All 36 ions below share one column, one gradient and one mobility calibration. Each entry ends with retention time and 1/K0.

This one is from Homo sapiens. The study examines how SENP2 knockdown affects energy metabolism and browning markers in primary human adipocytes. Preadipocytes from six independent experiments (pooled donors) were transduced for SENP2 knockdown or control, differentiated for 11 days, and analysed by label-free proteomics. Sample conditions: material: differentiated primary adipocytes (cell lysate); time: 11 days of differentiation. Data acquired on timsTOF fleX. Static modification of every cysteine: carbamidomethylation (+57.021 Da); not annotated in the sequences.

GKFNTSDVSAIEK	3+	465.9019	13.2	0.702
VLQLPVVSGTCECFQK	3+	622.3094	46.1	0.853
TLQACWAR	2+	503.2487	17.9	0.810
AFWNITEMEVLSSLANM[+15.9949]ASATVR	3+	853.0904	80.1	1.076
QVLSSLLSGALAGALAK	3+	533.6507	78.6	0.844
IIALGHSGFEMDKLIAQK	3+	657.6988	43.7	0.916
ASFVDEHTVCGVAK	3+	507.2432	16.1	0.808
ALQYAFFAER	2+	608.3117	46.1	0.904
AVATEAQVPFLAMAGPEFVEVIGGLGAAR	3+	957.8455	80.6	1.158
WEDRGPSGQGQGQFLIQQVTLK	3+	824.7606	45.0	0.932
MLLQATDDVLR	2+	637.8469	39.5	0.942
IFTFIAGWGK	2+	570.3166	62.7	0.839
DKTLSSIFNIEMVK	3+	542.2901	57.8	0.778
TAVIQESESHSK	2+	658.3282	4.7	0.943
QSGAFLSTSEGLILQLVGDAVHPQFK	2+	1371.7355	80.5	1.456
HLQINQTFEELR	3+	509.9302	32.8	0.799
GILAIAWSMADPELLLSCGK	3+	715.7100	80.5	0.957
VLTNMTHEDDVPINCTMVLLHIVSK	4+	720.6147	66.0	0.934
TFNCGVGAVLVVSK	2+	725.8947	38.3	0.967
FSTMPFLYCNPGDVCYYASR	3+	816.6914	64.3	0.901
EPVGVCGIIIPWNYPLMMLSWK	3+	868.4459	80.8	1.034
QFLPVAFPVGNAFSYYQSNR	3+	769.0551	76.3	0.930
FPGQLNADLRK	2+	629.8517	17.7	0.919
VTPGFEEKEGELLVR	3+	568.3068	31.2	0.811
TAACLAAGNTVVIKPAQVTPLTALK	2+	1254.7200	45.1	1.357
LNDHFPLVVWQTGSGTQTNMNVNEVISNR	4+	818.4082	59.1	0.959
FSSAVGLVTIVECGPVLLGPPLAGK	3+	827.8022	79.7	1.031
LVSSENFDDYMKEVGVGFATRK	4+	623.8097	54.3	0.856
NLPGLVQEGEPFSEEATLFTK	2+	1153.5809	67.3	1.237
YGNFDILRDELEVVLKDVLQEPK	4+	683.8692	80.6	0.926
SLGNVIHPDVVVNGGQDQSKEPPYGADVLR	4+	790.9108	38.5	1.014
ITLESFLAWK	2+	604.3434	75.3	0.879
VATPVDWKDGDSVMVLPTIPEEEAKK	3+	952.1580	48.3	1.111
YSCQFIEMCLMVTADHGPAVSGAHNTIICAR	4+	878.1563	56.9	1.047
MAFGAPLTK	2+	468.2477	26.6	0.783
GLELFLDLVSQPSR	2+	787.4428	79.2	1.067